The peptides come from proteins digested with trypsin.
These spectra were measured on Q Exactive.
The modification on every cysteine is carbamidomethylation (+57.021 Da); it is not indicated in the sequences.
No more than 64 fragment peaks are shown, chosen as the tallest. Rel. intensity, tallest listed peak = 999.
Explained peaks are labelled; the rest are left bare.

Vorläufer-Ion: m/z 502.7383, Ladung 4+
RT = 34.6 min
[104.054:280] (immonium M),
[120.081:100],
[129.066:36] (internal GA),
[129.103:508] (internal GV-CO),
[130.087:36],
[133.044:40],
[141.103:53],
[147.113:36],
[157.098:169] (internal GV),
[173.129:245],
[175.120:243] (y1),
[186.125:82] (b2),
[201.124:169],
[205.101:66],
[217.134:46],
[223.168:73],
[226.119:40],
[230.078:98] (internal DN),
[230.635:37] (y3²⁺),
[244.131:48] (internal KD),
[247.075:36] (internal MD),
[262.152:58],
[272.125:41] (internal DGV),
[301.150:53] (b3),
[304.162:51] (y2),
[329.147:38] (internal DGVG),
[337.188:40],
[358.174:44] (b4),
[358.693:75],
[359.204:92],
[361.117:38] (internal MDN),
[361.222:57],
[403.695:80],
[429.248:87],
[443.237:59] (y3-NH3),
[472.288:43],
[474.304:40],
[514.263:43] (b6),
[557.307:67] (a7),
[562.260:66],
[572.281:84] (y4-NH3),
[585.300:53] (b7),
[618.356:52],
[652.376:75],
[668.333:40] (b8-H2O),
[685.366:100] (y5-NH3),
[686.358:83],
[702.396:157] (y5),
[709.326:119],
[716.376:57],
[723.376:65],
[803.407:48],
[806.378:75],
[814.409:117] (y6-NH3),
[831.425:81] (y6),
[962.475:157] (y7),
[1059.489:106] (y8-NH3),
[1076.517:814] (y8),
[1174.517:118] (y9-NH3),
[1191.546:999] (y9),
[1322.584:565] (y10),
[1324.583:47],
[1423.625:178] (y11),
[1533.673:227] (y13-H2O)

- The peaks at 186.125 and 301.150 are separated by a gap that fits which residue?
  The match is aspartate (D): gap 115.025, residue mass 115.027.

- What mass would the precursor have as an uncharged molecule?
  Multiplying (m/z − 1.00728) by 4 gives a neutral mass of 2006.924 Da.

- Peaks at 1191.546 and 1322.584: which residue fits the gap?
  Gap 131.038: methionine (M), residue mass 131.040.

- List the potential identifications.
  GKDGVGATMDNMELERER (firm)
Probably mixed in: SLSPM[Oxidation]IPSR, charge 2, m/z 502.27; its peaks: b2 201.124, y2 262.152, y3 359.204, y4 472.288, y6 716.376, y7 803.407